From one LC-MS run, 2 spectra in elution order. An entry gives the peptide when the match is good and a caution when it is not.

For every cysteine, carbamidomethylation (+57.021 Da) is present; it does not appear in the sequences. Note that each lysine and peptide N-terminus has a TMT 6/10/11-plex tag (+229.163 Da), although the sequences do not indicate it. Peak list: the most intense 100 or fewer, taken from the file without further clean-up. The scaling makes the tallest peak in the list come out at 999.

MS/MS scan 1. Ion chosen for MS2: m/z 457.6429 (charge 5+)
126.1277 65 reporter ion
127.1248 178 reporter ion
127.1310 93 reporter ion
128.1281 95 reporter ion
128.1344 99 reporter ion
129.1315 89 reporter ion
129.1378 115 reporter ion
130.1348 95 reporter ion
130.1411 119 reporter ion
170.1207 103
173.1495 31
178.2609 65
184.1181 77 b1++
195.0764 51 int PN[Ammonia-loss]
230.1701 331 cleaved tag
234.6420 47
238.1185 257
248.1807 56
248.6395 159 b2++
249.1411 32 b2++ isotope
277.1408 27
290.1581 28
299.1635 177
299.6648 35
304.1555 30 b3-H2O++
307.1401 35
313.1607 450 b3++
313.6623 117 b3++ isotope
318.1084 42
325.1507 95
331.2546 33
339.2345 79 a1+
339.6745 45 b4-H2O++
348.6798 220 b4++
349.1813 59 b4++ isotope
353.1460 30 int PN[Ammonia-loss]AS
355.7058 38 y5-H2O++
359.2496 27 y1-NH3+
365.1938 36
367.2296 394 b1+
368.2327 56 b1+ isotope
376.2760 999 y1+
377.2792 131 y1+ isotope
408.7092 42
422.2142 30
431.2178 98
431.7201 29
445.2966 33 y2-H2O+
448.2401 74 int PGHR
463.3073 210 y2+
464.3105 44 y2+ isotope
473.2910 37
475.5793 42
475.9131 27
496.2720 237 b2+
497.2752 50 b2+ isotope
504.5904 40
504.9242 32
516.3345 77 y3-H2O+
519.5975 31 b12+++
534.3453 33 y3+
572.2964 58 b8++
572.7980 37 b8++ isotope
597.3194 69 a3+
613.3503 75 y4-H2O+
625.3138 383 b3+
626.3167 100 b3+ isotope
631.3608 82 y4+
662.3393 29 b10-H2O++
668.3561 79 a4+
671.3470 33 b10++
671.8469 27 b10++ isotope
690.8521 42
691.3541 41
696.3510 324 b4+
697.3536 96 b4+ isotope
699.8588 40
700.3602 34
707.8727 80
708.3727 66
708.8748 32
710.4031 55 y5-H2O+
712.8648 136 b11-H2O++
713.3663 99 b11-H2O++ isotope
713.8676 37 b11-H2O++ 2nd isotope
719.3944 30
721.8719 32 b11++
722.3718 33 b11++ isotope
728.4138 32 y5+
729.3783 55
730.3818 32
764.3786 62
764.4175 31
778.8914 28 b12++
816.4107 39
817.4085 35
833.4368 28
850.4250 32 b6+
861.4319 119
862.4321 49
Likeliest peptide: HEEAPGHRPTTNPN[Ammonia-loss]ASK
Match confidence: 75%

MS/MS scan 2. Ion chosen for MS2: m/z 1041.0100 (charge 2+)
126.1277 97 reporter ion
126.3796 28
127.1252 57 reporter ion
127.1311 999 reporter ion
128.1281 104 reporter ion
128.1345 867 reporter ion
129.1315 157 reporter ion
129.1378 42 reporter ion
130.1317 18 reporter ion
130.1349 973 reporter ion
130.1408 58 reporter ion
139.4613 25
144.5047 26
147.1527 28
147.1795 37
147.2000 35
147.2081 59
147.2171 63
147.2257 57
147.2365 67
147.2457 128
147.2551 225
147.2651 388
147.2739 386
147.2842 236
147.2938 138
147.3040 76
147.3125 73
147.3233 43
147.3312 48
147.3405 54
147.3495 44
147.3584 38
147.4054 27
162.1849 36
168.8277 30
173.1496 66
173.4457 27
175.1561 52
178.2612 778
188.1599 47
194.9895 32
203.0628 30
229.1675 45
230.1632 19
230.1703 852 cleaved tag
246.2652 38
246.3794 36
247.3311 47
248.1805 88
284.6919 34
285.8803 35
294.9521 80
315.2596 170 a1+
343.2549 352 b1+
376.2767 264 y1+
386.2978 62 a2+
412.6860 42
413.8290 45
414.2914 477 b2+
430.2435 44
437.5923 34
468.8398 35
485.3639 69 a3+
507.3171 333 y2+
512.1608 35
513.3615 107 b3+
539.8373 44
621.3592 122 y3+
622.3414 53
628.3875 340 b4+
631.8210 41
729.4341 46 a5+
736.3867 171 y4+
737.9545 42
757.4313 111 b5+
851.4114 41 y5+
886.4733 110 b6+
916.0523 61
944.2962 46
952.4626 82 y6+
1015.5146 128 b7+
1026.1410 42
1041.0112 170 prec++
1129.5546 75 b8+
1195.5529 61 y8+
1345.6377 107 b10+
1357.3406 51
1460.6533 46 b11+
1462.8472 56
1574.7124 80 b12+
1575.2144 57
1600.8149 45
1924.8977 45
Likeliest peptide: LAVDEEENTDN[Deamidated]NMK
Match confidence: 80%
Not ruled out: LAVDEEENTDNN[Deamidated]MK [15%]
The peaks do not settle the modification site.

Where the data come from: Species of origin: Cricetulus griseus. Conditions of this sample: tmt channels: CHO-K1-IgG cells, CHL-YN-IgG cells, lung tissue (triplicates); fraction: 23. The digesting enzyme was trypsin. Mass spectrometer: Orbitrap Fusion Lumos. Fragmentation method: HCD.